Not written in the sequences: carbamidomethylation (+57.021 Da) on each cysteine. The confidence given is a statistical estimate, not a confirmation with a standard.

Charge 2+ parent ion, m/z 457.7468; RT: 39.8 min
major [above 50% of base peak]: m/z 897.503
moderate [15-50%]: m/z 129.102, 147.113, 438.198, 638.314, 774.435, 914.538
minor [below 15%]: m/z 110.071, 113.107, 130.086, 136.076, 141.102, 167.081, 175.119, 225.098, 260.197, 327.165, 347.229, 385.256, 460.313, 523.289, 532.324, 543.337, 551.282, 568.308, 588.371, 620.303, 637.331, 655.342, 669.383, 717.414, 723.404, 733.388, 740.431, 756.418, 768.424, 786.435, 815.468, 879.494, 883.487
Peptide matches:
* GTSHFIPR (0.90)
Formula: C41H63N13O11; Theoretical neutral mass: 913.4770 Da; Mass error: +2.2 ppm; Share of listed intensity explained: 11%; Order not fixed by the main ion series: G1-T2, I6-P7
Peak annotations:
imm. H: 110.07
y1: 175.12
y3: 385.26
y4: 532.32
y5: 669.38
y6: 756.42

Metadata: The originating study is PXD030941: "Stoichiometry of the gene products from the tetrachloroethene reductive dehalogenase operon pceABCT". The enzyme used for digestion was trypsin. Measurements were performed with Orbitrap Exploris 480 as the instrument.